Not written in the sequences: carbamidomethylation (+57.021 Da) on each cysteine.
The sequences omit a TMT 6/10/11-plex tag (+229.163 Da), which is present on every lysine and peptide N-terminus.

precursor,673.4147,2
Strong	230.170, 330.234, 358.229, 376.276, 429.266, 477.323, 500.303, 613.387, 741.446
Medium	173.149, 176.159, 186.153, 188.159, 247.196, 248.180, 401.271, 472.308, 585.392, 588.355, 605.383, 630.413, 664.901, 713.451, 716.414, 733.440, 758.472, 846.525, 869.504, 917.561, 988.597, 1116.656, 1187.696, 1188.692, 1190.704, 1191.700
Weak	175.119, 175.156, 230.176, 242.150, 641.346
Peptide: QAALQQTK (prob. 99%)
Formula: C53[13C]8H106N14[15N]2O17 | Calculated monoisotopic mass: 1344.8131 Da | Precursor error: +1.3 ppm | Share of listed intensity explained: 79% | Cleavages seen: 7 of 7 | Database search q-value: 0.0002 | From protein: Nuclear factor NF-kappa-B p105 subunit (Nfkb1, Q63369) | Residues: 197-204 | Precursor neutral mass: 1344.815 Da
Ion assignments:
ion	m/z
intact tag	230.170
internal LQ	242.150
a1	330.234
b1	358.229
y1	376.276
a2	401.271
b2	429.266
a3	472.308
y2	477.323
b3	500.303
a4	585.392
y3-NH3	588.355
y3	605.383
b4	613.387
parent-NH3++	664.901
a5	713.451
y4-NH3	716.414
y4	733.440
b5	741.446
y5	846.525
b6	869.504
y6	917.561
y7	988.597

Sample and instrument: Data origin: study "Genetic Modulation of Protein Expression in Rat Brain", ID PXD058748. The biological source of the sample is Rattus norvegicus. Conditions of this sample: material: whole brain. The proteins underwent trypsin digestion. Data were collected with HCD fragmentation on Orbitrap Fusion.